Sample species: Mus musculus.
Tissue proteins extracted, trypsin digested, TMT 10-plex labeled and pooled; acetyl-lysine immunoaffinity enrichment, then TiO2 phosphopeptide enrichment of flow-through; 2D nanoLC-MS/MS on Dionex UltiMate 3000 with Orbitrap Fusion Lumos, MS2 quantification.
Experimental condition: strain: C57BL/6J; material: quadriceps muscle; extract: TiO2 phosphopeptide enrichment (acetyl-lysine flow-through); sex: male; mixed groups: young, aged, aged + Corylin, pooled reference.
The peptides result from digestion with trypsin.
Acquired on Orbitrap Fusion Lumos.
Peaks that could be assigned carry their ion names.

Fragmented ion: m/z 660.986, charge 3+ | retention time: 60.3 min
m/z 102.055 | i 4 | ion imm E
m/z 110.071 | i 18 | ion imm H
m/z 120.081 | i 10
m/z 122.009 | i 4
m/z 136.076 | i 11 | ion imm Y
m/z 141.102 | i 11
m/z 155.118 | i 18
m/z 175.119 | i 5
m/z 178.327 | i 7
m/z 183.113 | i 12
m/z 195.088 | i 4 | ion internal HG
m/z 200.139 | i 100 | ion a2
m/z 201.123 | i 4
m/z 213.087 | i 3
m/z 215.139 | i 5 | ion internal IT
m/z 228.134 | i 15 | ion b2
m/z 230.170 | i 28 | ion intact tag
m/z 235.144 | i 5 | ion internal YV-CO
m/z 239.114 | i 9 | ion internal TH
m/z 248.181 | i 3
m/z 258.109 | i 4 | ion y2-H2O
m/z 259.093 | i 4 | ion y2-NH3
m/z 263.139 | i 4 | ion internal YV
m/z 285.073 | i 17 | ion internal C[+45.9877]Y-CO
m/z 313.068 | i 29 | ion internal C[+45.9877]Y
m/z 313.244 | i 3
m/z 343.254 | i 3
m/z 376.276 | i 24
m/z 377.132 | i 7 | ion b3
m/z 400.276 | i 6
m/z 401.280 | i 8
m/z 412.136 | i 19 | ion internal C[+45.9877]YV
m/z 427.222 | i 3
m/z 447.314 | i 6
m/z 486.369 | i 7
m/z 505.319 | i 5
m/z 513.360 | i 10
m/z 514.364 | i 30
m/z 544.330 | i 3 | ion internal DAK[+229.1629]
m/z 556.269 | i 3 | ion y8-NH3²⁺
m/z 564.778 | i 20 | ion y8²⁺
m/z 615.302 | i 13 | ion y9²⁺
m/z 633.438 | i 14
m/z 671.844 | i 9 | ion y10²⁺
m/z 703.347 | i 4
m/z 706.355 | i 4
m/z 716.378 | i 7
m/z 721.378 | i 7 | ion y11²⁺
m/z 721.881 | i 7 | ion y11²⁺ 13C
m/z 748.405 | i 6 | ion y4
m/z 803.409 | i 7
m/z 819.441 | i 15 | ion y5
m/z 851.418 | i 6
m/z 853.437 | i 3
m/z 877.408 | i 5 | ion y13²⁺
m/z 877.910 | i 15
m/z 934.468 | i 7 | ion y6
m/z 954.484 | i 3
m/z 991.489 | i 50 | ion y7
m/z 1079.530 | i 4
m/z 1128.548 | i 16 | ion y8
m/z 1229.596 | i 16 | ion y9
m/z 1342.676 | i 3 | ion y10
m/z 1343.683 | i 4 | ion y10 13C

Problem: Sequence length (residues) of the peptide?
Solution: Residue count: 15.

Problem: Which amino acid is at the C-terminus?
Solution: Glutamate [E].

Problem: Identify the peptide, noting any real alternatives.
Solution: NIC[+45.9877]YVITHGDAK[+229.1629]DQE (0.99)

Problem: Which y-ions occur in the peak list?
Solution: y4, y5, y6, y7, y8, y9, y10, y11 and y13.

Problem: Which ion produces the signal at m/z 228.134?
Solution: The peak at m/z 228.134 is assigned to b2, which represents the first 2 residues (NI), charge 1+.

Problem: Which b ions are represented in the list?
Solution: b2 and b3.